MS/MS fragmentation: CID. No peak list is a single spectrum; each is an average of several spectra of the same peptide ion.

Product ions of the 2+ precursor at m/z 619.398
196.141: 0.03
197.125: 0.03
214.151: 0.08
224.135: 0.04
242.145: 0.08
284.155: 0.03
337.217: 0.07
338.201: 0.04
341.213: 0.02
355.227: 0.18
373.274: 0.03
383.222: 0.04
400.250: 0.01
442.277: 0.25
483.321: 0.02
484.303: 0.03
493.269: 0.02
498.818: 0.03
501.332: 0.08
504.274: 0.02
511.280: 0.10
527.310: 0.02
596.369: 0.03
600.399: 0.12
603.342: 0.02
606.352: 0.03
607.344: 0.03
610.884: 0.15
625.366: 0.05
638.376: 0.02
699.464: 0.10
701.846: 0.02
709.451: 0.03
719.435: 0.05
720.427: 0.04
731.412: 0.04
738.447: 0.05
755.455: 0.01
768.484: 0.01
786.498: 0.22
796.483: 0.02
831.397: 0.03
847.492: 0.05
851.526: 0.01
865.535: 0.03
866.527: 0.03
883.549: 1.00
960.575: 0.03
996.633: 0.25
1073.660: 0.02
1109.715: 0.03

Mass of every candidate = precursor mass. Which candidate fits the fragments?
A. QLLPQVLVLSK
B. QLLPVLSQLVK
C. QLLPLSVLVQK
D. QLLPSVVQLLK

Candidate D, QLLPSVVQLLK. Ion types: b and y; matched: 8 for A, 8 for B, 9 for C and 13 for D.

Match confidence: almost certain
Matched peaks: 214.15 = a_2; 224.14 = b_2-H2O; 242.15 = b_2; 284.16 = internal-PSV; 337.22 = b_3-H2O; 338.20 = b_3-NH3; 341.21 = internal-VQL; 355.23 = b_3; 373.27 = y_3; 383.22 = internal-PSVV; 442.28 = y_8²⁺; 483.32 = y_4-H2O; 484.30 = y_4-NH3; 498.82 = y_9²⁺; 501.33 = y_4; 511.28 = internal-PSVVQ; 600.40 = y_5; 638.38 = b_6; 699.46 = y_6; 719.44 = b_7-H2O; 720.43 = b_7-H2O M+1; 768.48 = y_7-H2O; 786.50 = y_7; 847.49 = b_8-H2O; 866.53 = y_8-NH3; 883.55 = y_8; 960.58 = b_9-H2O; 996.63 = y_9; 1073.66 = b_10-H2O; 1109.72 = y_10